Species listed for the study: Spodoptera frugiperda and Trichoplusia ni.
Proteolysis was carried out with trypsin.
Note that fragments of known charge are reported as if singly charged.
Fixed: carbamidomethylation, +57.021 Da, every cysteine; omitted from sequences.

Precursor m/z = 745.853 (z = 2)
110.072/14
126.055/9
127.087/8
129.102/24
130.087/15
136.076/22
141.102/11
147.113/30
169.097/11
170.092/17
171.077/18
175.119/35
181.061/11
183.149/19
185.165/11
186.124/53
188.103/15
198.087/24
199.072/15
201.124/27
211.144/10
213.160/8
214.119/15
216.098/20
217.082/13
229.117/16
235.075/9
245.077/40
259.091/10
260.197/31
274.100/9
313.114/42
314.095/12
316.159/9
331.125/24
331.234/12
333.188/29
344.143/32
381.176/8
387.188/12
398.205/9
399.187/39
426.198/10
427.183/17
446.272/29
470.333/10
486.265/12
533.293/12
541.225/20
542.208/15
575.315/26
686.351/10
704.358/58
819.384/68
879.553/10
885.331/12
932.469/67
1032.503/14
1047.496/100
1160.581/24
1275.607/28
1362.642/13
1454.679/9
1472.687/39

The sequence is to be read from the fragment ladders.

The precursor's neutral mass is 1489.691 Da, given m/z 745.853 and charge 2+.

The y ions, taken from the C-terminus, build up from water plus a proton (19.018):
y1 175.119: +156.101 = R
y3 333.188: +158.069 = a gap, perhaps A + S, or G + T
y4 446.272: +113.084 = L/I
y5 575.315: +129.043 = E
y6 704.358: +129.043 = E
y7 819.384: +115.026 = D
y8 932.469: +113.085 = L/I
y9 1047.496: +115.027 = D
y10 1160.581: +113.085 = L/I
y11 1275.607: +115.026 = D
y12 1362.642: +87.035 = S
Subtracting the last y ion from MH+: 128.06 = Q

The b series goes from the N-terminus, and its starting value is a proton (1.007):
b2 216.098: +215.091 = a gap, perhaps N + T, or Q + S
b3 331.125: +115.027 = D

Partial sequence: QSDLDLDEEL(158.069 Da)R. L = Leu or Ile.

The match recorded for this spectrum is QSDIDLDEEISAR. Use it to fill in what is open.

SA accounts for the 158.069 gap (calc. 158.069).
Its calculated mass is 1489.690 Da, and the precursor gives 1489.691.

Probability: 99%
Peaks accounted for:
- y1, 175.12
- a2, 188.10
- b2-H2O, 198.09
- b2-NH3, 199.07
- internal IS, 201.12
- b2, 216.10
- internal DE-CO, 217.08
- internal DI, 229.12
- internal DE, 245.08
- internal EE, 259.09
- b3-H2O, 313.11
- b3-NH3, 314.10
- y3-NH3, 316.16
- b3, 331.13
- y3, 333.19
- internal DID, 344.14
- b4-H2O, 426.20
- b4-NH3, 427.18
- y4, 446.27
- b5-H2O, 541.23
- b5-NH3, 542.21
- y5, 575.32
- y6-H2O, 686.35
- y6, 704.36
- y7, 819.38
- y8, 932.47
- y9, 1047.50
- y10, 1160.58
- y11, 1275.61
- y12, 1362.64